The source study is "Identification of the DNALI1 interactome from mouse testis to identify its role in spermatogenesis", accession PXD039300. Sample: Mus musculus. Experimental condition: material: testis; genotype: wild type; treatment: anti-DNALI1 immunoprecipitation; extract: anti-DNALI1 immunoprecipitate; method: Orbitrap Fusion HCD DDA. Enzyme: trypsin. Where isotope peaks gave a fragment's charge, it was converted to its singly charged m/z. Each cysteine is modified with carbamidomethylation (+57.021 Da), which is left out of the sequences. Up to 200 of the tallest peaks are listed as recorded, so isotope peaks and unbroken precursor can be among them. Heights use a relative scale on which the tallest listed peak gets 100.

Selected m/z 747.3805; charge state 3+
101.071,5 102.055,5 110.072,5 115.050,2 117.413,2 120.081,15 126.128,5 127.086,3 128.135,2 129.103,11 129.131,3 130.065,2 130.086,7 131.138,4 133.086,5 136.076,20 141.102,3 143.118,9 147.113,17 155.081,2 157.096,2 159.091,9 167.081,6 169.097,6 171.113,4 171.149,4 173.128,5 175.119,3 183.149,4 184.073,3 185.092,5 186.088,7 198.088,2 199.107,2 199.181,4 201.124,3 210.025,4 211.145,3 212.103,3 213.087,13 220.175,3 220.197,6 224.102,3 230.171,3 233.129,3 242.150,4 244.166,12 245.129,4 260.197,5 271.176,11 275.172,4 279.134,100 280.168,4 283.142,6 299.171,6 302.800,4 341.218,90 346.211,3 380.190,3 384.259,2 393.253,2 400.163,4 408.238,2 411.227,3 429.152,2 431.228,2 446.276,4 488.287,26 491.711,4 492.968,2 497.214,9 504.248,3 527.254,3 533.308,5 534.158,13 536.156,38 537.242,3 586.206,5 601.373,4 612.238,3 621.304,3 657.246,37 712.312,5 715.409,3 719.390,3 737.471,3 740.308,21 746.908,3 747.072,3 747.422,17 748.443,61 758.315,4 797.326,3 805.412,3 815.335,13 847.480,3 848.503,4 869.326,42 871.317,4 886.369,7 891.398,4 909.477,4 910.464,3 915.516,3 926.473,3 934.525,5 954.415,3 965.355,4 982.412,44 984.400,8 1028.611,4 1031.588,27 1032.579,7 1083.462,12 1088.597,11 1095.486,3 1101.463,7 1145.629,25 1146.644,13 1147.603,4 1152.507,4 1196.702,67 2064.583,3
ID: CPPCAAPDLLGGPSVFIFPPK 99%
Molecular formula: C104H158N24O27S2; Calculated monoisotopic mass: 2239.1170 Da; Precursor mass error: +1.2 ppm; Intensity explained: 36%; Bonds covered: 13 of 20; Stretches of unproven order: C1-A5, P7-D8, S14-F16
Peak labels:
  341.218 y3
  982.412 b9
  869.326 b8
  657.246 b6
  1031.588 y9
  488.287 y4
  1145.629 y11
  147.113 y1
  120.081 imm F
  244.166 y2
  129.103 y1-H2O
  1088.597 y10
  497.214 internal PPCAA
  130.086 y1-NH3
  934.525 y8
  586.206 b5
  1152.507 b11
  171.113 y3^2+
  400.163 internal PCAA
  601.373 y5
  954.415 a9
  1095.486 b10
  612.238 internal PCAAPD
  212.103 internal GGP
  431.228 internal PSVF